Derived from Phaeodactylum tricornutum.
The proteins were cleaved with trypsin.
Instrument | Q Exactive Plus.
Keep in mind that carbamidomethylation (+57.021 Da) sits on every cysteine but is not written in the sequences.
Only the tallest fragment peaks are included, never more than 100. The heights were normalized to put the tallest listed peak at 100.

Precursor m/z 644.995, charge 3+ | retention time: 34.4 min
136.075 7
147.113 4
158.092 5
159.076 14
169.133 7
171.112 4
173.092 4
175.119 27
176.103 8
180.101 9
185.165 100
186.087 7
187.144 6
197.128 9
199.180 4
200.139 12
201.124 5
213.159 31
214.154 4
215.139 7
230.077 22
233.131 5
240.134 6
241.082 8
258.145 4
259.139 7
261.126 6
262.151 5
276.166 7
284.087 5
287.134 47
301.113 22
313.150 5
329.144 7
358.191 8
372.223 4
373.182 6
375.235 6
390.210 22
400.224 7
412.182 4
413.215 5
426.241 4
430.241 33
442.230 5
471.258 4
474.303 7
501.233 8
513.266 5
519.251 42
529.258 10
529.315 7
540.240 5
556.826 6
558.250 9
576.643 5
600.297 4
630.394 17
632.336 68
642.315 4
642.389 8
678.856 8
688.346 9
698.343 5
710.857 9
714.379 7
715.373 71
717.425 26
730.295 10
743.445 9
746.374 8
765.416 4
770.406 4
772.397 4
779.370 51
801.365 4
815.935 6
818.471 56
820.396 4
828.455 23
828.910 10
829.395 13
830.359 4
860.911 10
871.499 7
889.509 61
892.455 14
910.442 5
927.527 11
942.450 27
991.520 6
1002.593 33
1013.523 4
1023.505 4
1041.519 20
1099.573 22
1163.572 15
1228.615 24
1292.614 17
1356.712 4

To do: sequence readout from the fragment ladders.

Precursor m/z 644.995, charge 3+, neutral mass 1931.963 Da.

y ions: C-terminus first, starting mass water plus a proton (19.018):
y1 175.119: +156.101 = R
y2 276.166: +101.047 = T
y3 390.210: +114.044 = N
y4 519.251: +129.041 = E
y5 632.336: +113.085 = L/I
y6 779.370: +147.034 = M(+15.99)
y7 892.455: +113.085 = L/I
y8 991.520: +99.065 = V
y10 1163.572: +172.052 = possibly D + G (order not shown)
y11 1292.614: +129.042 = E
Remaining mass between the last y ion and MH+: 640.36 = a gap of unknown composition

From a start of one proton (1.007), the b ions read from the N-terminal end:
b2 213.159: +212.152 = possibly L/I + V (order not shown)
b4 442.230: +229.071 = possibly D + N (order not shown)
b5 513.266: +71.036 = A
b7 770.406: +257.140 = possibly E + K, or R + T (order not shown)
b9 942.450: +172.044 = possibly D + G (order not shown)
b10 1041.519: +99.069 = V

Between the cleavages of b 513.266 and y 1292.614, by the precursor mass: 128.10 = K

Sequence with mass gaps: (212.152 Da)(229.071 Da)AKE(172.044 Da)VLM[+15.9949]LENTR. Mass does not tell L from I, so L stands for either.

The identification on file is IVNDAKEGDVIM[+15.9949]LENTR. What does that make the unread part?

Gap 212.152 -> IV (212.152)
Gap 229.071 -> ND (229.070)
Gap 172.044 -> GD (172.048)
The peptide's calculated mass is 1931.962 Da.

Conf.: 99%
Annotated peaks: y1-17 at 158.092, y1 at 175.119, a2 at 185.165, b2 at 213.159, y2-17 at 259.139, y2 at 276.166, int NDA at 301.113, int VND at 329.144, y3-17 at 373.182, y3 at 390.210, b4 at 442.230, b5 at 513.266, y4 at 519.251, y5 at 632.336, b12-18^2 at 642.315, y12-64^2 at 678.856, y12^2 at 710.857, y13-64^2 at 714.379, y6-64 at 715.373, y13^2 at 746.374, b7 at 770.406, y6 at 779.370, b15-18^2 at 820.396, y7-64 at 828.455, y15-64^2 at 828.910, y15^2 at 860.911, y7 at 892.455, y16^2 at 910.442, y8-64 at 927.527, b9 at 942.450, y8 at 991.520, a10 at 1013.523, b10-18 at 1023.505, b10 at 1041.519, y10-64 at 1099.573, y10 at 1163.572, y11-64 at 1228.615, y11 at 1292.614, y12-64 at 1356.712
Probable co-eluting peptide: TGQLATSGVVLSR, 2+, precursor 644.86. Ions: b2 at 159.076, y2 at 262.151, b3 at 287.134, y3 at 375.235, b5 at 471.258, y4 at 474.303, y6 at 630.394, y7 at 717.425, y8 at 818.471, y9 at 889.509, y10 at 1002.593